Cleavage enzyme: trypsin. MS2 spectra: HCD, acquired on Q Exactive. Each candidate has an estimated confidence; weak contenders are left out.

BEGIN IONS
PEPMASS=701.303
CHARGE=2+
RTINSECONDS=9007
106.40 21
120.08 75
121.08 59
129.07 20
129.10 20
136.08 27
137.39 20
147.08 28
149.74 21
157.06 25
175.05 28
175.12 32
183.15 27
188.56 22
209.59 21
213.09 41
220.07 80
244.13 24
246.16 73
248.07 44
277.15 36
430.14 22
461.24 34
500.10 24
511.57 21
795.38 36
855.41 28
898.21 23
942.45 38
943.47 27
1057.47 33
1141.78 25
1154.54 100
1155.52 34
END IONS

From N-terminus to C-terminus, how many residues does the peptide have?
Its length is 11 residues.

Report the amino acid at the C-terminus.
R = arginine.

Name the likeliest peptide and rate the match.
1. C(cam)SPDFTFWDAR	99%

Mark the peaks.
1154.54: y9
220.07: a2
120.08: immonium F
246.16: y2
248.07: b2
213.09: internal PD
942.45: y7
795.38: y6
1057.47: y8
175.12: y1

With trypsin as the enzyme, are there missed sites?
Missed sites: 0.

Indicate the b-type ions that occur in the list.
b2.